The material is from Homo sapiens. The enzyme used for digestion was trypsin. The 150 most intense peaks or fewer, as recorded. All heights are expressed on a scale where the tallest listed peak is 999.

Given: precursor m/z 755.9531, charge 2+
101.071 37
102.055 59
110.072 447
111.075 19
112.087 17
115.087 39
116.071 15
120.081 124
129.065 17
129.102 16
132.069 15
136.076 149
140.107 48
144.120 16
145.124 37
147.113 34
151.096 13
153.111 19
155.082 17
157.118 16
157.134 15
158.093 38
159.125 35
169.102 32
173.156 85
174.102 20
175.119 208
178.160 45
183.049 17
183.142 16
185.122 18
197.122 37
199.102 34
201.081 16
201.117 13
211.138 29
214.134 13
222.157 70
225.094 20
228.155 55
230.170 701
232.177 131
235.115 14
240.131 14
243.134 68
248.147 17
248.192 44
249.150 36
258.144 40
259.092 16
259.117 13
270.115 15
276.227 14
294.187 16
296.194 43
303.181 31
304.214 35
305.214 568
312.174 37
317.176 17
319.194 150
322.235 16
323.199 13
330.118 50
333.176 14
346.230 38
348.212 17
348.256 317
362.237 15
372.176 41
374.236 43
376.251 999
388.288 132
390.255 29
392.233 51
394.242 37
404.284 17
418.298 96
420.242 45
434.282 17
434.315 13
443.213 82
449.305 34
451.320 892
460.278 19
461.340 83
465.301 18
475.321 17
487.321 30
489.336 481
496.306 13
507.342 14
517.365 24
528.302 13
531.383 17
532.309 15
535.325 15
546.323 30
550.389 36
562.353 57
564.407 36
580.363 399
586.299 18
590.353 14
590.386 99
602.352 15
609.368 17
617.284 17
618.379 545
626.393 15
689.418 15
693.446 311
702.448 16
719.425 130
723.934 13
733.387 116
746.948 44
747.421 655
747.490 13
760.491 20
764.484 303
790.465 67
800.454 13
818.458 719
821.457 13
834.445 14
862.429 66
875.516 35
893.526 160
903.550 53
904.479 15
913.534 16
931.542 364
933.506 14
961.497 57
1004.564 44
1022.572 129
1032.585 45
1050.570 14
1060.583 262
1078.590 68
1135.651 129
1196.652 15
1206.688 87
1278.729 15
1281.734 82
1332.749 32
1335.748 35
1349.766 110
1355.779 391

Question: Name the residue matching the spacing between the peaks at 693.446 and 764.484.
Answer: The gap amounts to 71.038; the matching residue is alanine (A) at residue mass 71.037.

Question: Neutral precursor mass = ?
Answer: M = (m/z − 1.00728) × 2 = 1509.892 Da.

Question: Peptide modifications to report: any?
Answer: Yes, this peptide carries a TMTpro tag on the N-terminus, deamidation on Q4 and a TMTpro tag on K8.

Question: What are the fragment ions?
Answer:
* 451.320 = y1 +K(+304.21)
* 580.363 = y2 +E
* 693.446 = y3 +L
* 764.484 = y4 +A
* 893.526 = y5 +Q(+0.98)
* 1022.572 = y6 +E
* 1135.651 = y7 +L
* 376.251 = b1 +(+304.21)-A
* 489.336 = b2 +L
* 618.379 = b3 +E
* 747.421 = b4 +Q(+0.98)
* 818.458 = b5 +A
* 931.542 = b6 +L
* 1060.583 = b7 +E
* 562.353 = y2-18
* 374.236 = y4-17^2
* 875.516 = y5-18
* 1004.564 = y6-18
* 800.454 = b5-18
* 913.534 = b6-18
* 348.256 = a1
* 461.340 = a2
* 590.386 = a3
* 719.425 = a4
* 790.465 = a5
* 903.550 = a6
* 1032.585 = a7
* 746.948 = precursor-18^2
* 243.134 = internal LE
* 259.092 = internal EQ(+0.98)
* 372.176 = internal LEQ(+0.98)
* 443.213 = internal LEQ(+0.98)A
* 102.055 = imm E
* 305.214 = cleaved tag

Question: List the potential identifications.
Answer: (+304.21)-ALEQ(+0.98)ALEK(+304.21) (confidence 99%)

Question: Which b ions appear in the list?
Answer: b1, b2, b3, b4, b5, b6 and b7.

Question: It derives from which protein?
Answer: Aminopeptidase N (ANPEP, P15144), residues 936 to 943.

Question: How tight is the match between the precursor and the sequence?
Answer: Computed m/z 755.9523, giving +1.1 ppm error.

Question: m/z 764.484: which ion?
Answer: The signal at m/z 764.484 is annotated y4: the last 4 residues (ALEK), charge 1+.